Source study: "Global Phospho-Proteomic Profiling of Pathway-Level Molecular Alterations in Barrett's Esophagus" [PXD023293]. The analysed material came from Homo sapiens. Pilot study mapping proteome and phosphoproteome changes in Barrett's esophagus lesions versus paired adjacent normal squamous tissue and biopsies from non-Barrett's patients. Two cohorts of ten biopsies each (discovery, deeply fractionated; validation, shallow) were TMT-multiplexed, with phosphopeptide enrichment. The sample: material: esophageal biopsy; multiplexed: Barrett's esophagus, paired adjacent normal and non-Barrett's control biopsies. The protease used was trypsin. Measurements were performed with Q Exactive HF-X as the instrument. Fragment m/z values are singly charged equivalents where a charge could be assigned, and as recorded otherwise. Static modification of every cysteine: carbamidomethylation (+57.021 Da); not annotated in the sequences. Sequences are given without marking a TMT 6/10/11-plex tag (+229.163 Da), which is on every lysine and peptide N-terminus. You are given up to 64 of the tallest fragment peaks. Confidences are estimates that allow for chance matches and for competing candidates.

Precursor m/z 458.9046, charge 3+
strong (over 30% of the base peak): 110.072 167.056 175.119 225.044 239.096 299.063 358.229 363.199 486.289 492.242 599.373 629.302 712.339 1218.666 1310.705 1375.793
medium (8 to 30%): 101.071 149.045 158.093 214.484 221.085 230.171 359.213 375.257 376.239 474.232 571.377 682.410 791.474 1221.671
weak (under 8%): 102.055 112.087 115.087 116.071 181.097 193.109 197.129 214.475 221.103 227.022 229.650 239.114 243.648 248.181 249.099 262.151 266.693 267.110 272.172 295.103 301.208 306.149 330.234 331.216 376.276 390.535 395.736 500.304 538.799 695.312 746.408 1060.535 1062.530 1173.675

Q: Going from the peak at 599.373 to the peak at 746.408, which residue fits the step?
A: Here the gap is 147.035, a match for methionine (M) with oxidation with its residue mass of 147.035.

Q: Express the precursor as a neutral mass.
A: Mass (neutral) 1373.692 Da, computed as (m/z − 1.00728) × 3.

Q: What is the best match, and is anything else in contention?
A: QQLM[Oxidation]HETSR
Conf.: 99%
Alternative assignments: -

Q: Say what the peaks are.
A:
mz,ion
101.071,Imm-Q
102.055,Imm-E
110.072,Imm-H
112.087,Imm-R-NH3
158.093,y1-NH3
175.119,y1
230.171,whole tag
262.151,y2
306.149,y5-H2O++
330.234,a1
358.229,b1
363.199,y3
474.232,y4-H2O
486.289,b2
492.242,y4
571.377,a3
599.373,b3
629.302,y5
682.410,b4-CH4SO
712.339,y6-CH4SO
746.408,b4

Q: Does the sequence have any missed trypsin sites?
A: It has none.

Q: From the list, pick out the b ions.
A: b1, b2, b3 and b4.